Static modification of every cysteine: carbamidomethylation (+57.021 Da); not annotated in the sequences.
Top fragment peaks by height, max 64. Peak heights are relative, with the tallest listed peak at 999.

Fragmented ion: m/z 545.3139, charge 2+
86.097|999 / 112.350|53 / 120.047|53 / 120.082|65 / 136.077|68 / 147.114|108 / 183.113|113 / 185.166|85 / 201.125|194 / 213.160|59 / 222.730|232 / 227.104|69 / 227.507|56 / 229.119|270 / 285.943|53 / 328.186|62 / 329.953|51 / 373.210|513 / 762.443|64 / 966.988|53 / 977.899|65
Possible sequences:
#1 LDVLYLPEK: good
Chemical formula: C52H84N10O15; Intensity explained: 76%; Cleavages seen: 4 of 8; Protein: Trehalase (SMACR_04377, A0A8S8ZK28); Observed mass: 1088.613 Da; Residues the ladder does not order: L1-D2, L4-L6, P7-E8
Labelled peaks: 147.11 (y1), 373.21 (y3), 762.44 (y6), 229.12 (b2), 328.19 (b3), 201.13 (a2), 185.17 (int VL-CO), 213.16 (int VL), 227.10 (int PE), 86.10 (L/I immonium), 136.08 (Y immonium)

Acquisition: Species of origin: Sordaria macrospora. Sample details: material: mycelium, biotin affinity-enriched proteins; medium: Biomalt maize medium. Digestion protease: trypsin. MS instrument: Q Exactive HF. Peaks come from MaxQuant's processed lists, in which most multiply charged fragments are given as 1+.